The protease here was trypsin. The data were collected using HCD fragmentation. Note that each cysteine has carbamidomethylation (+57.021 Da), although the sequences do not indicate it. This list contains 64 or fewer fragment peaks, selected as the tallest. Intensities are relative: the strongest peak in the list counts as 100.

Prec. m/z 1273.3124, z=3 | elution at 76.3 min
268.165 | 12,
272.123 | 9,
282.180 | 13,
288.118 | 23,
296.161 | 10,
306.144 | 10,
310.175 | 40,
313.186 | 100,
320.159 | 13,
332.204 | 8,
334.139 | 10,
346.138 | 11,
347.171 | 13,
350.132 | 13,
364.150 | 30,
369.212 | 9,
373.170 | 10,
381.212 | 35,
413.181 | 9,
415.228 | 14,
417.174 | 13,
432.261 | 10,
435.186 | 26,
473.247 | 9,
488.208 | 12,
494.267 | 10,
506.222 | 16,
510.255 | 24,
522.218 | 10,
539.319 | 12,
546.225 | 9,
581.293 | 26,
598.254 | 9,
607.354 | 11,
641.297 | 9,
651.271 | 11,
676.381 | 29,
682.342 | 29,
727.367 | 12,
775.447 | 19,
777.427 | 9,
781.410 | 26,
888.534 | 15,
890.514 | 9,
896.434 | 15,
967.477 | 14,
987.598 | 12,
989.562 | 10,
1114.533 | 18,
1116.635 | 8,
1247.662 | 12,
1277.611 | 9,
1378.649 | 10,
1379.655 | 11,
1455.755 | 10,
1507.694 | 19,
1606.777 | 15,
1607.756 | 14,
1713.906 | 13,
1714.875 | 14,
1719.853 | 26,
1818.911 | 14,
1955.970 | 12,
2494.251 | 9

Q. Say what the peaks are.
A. 310.18 y2 +YK; 381.21 y3 +A; 510.26 y4 +E; 581.29 y5 +A; 682.34 y6 +T; 781.41 y7 +V; 896.43 y8 +D; 967.48 y9 +A; 1114.53 y10 +F; 1277.61 y11 +Y; 1378.65 y12 +T; 1507.69 y13 +E; 1606.78 y14 +V; 1719.85 y15 +L; 1818.91 y16 +V; 1955.97 y17 +H; 313.19 b3 +LQA; 296.16 b3-NH3; 272.12 internal AEA; 282.18 internal PAL; 288.12 internal TDA; 306.14 internal AYA; 320.16 internal AFT; 334.14 internal FAD; 346.14 internal FTD-H2O; 347.17 internal QAF; 350.13 internal DAY; 364.15 internal FTD; 369.21 internal PALS; 373.17 internal TAEA; 435.19 internal AFTD; 539.32 internal PALSGL; 1379.66 y12 iso1

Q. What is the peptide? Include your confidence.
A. LQAFTDAYAELTPALSGLHVLVETYFADVTAEAYK
Confidence: 99%
Other possibilities: nothing close